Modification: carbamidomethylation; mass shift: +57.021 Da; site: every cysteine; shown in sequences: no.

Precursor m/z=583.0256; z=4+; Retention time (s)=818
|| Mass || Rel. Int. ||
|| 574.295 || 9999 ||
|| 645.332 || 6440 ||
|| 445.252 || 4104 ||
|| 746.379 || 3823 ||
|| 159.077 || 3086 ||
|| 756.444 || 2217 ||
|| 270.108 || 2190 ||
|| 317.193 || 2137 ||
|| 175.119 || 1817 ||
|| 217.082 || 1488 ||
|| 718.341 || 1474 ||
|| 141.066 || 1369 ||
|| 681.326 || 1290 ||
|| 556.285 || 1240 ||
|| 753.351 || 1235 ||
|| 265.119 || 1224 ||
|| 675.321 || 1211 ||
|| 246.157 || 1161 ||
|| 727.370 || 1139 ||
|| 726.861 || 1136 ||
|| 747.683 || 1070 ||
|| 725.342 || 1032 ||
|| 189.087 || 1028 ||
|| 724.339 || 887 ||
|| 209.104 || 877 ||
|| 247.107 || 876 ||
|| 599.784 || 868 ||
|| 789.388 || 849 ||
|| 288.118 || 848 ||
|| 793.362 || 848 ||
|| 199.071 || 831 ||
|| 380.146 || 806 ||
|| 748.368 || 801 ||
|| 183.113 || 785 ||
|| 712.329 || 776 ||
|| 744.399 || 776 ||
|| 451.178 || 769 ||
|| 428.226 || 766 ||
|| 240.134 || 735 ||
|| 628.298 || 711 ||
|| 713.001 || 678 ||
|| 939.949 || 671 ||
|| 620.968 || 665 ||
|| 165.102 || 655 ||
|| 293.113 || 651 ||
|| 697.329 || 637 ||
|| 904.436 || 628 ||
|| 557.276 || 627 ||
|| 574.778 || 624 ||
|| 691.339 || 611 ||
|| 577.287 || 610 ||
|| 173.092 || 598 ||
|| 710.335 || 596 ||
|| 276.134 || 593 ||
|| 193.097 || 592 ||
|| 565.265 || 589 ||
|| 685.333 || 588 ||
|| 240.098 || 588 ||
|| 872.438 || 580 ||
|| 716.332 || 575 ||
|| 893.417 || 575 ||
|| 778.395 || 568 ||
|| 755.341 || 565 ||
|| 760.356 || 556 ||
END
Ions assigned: 175.119 = y1 +R, 246.157 = y2 +A, 317.193 = y3 +A, 445.252 = y4 +Q, 574.295 = y5 +E, 645.332 = y6 +A, 746.379 = y7 +T, 893.417 = y8 +M[+15.9949], 725.342 = y14++, 789.388 = y15++ +K, 904.436 = y17++ +TE, 939.949 = y18++ +A, 681.326 = y19+++ +Y, 724.339 = y20+++ +E, 753.351 = y21+++ +S, 565.265 = y21++++, 159.077 = b2 +AS, 288.118 = b3 +E, 451.178 = b4 +Y, 428.226 = y4-NH3, 556.285 = y5-H2O, 716.332 = y14-H2O++, 872.438 = y17-CH4SO++, 141.066 = b2-H2O, 270.108 = b3-H2O, 173.092 = int(AT), 189.087 = int(SE-CO), 199.071 = int(SE-H2O), 217.082 = int(SE), 265.119 = int(EY-CO), 293.113 = int(EY), 380.146 = int(SEY)
Possible sequences: {"ASEYATEKGKEAGNM[+15.9949]TAEQAAR": "99%"}
Modifications: oxidation on M15
Chemical formula: C94H153N29O38S
Calculated monoisotopic mass: 2328.0652 Da
Error: +3.5 ppm
Explained intensity: 68%
Observed mass: 2328.073 Da

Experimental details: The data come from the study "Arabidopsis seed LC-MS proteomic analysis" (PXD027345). Sample source (organism): Arabidopsis thaliana. Conditions of this sample: strain: Columbia-0; material: germinating seeds; genotype: wild type; extract: total protein, chloroform/methanol precipitation, tryptic digest. The protease used was trypsin. Precursors were fragmented using HCD; instrument: Q Exactive HF.